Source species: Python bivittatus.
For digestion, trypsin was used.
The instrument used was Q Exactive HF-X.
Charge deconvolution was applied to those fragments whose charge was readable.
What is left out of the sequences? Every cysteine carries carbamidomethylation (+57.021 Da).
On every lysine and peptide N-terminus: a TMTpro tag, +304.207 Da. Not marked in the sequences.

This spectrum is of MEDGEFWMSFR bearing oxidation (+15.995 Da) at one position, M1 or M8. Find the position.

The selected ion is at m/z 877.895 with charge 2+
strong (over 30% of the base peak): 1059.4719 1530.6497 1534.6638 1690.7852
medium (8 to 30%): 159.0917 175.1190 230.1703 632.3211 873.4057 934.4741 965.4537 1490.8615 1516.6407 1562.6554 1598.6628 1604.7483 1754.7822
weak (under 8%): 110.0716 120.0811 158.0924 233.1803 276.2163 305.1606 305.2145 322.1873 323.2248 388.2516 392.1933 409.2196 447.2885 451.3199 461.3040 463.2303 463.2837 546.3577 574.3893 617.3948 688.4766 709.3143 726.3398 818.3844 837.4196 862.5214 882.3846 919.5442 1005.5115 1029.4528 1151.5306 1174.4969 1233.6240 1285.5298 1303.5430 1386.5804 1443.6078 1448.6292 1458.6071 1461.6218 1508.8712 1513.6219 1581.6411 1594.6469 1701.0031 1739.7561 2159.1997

y6 at 873.4057, y8 at 1059.4719 and y10 at 1303.5430 will fit M1 but will not fit M8. The site turns out to be M1: M[Oxidation]EDGEFWMSFR.

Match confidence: 99%
Peak identities: imm(F) (120.08) | y1-NH3 (158.09) | imm(W) (159.09) | y1 (175.12) | y2-NH3 (305.16) | cleaved tag (305.21) | y2 (322.19) | y3-NH3 (392.19) | y3 (409.22) | b3-CH4SO (632.32) | y5-NH3 (709.31) | y5 (726.34) | b5-CH4SO (818.38) | y6 (873.41) | b5 (882.38) | b6-CH4SO (965.45) | b6 (1029.45) | y8 (1059.47) | b7-CH4SO (1151.53) | y9 (1174.50) | y10-H2O (1285.53) | y10 (1303.54) | b10-H2O (1562.66) | precursor (1754.78)